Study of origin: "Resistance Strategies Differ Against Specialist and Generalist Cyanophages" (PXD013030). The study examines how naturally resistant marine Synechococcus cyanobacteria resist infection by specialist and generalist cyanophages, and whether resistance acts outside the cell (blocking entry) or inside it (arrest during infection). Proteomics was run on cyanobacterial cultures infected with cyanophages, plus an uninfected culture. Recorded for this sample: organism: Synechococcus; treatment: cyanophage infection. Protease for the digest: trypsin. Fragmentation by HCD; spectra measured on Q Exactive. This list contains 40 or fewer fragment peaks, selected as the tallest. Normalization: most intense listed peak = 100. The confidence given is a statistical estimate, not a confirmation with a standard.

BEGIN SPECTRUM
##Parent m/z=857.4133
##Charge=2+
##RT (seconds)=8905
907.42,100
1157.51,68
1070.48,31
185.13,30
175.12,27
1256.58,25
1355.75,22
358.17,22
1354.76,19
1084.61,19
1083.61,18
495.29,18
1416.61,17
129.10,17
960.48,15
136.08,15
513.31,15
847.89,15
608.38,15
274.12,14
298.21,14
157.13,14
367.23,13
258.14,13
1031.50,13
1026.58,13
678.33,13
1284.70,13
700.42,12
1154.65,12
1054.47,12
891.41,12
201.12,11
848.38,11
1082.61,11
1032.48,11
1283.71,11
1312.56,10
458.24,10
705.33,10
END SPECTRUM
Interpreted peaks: 129.10 y1-H2O, 136.08 immonium Y, 157.13 a2, 185.13 b2, 201.12 int. SI, 274.12 int. LC[+57.0215], 298.21 b3, 458.24 b4, 907.42 y8, 1070.48 y9, 1157.51 y10, 1256.58 y11, 1416.61 y12
Proposed sequence: ALLC[+57.0215]VSYPTSDC[+57.0215]SIK, 90%
Mods: carbamidomethylation on C4 and carbamidomethylation on C12
Calculated mass: 1712.8113 Da
Mass error: +0.4 ppm
Explained intensity: 48%
Bond coverage: 6 of 14
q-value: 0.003
Measured neutral mass: 1712.812 Da
Order not fixed by the main ion series: A1-L2, P8-K15